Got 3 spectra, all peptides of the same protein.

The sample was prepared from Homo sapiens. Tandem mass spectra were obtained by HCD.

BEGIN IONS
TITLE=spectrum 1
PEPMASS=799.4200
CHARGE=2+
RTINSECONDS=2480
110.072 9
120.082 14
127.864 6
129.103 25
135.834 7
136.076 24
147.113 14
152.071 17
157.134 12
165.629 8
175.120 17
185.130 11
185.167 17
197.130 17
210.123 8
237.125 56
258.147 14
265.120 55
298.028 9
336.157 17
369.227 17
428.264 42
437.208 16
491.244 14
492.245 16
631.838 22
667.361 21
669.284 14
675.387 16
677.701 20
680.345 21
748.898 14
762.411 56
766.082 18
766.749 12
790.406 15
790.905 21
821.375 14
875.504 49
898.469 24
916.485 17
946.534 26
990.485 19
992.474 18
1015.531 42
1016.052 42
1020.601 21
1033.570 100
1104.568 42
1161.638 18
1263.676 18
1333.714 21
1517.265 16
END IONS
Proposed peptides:
* TYATQSALSSSRPTK (99%)
Peak identities: 147.113 is y1 | 675.387 is y6 | 762.411 is y7 | 875.504 is y8 | 946.534 is y9 | 1033.570 is y10 | 1161.638 is y11 | 631.838 is y12^2 | 1333.714 is y13 | 667.361 is y13^2 | 748.898 is y14^2 | 265.120 is b2 | 336.157 is b3 | 437.208 is b4 | 129.103 is y1-18 | 992.474 is b10-18 | 237.125 is a2 | 790.406 is prec-18^2 | 790.905 is prec-17^2 | 157.134 is AL-28 internal | 185.130 is AL internal | 136.076 is imm(Y)

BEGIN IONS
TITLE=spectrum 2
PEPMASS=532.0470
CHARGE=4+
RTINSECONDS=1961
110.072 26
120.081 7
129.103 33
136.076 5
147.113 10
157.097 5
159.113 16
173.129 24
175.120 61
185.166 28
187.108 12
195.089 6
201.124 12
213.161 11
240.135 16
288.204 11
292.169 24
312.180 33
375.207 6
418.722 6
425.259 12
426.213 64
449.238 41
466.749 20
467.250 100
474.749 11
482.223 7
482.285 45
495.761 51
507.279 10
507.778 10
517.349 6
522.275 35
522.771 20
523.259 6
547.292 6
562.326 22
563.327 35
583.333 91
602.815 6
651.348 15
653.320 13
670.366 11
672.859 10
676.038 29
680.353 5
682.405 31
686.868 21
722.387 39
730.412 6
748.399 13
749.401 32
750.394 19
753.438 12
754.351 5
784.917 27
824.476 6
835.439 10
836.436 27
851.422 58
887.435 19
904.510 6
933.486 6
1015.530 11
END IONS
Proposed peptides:
* VSIEKPIHQGPDAAVTGHIR (99%)
Peak identities: 175.120 is y1 | 288.204 is y2 | 425.259 is y3 | 482.285 is y4 | 583.333 is y5 | 292.169 is y5^2 | 682.405 is y6 | 753.438 is y7 | 824.476 is y8 | 547.292 is y11^2 | 784.917 is y15^2 | 676.038 is y19^3 | 507.279 is y19^4 | 187.108 is b2 | 651.348 is b12^2 | 686.868 is b13^2 | 722.387 is b14^2 | 602.815 is y12-17^2 | 159.113 is a2 | 110.072 is imm(H)

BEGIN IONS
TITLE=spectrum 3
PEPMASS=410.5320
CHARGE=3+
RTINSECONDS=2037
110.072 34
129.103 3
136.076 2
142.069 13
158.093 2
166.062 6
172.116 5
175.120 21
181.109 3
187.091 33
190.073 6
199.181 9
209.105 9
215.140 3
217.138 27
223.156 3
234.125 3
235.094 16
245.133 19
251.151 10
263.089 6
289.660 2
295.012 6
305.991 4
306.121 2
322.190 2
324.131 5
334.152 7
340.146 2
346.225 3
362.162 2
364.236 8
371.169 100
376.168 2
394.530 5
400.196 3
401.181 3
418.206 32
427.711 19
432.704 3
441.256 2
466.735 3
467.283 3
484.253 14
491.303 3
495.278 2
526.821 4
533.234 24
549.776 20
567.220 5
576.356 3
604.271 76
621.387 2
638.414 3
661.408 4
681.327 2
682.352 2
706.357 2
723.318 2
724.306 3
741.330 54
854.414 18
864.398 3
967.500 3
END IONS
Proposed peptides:
* MMLIHADQDR (99%)
Peak identities: 175.120 is y1 | 418.206 is y3 | 533.234 is y4 | 604.271 is y5 | 741.330 is y6 | 371.169 is y6^2 | 854.414 is y7 | 427.711 is y7^2 | 967.500 is y8 | 484.253 is y8^2 | 549.776 is y9^2 | 263.089 is b2 | 158.093 is y1-17 | 400.196 is y3-18 | 401.181 is y3-17 | 723.318 is y6-18 | 724.306 is y6-17 | 362.162 is y6-18^2 | 235.094 is a2 | 181.109 is HA-28 internal | 209.105 is HA internal | 217.138 is ML-28 internal | 223.156 is IH-28 internal | 245.133 is ML internal | 251.151 is IH internal | 322.190 is IHA internal | 324.131 is HAD internal | 364.236 is LIH internal | 495.278 is MLIH internal | 110.072 is imm(H)

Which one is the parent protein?
Coatomer subunit beta (COPB1, P53618).

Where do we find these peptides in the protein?
MMLIHADQDR (195-204), TYATQSALSSSRPTK (520-534), VSIEKPIHQGPDAAVTGHIR (909-928).

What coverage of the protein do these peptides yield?
Covered residues: 45/953 (5%).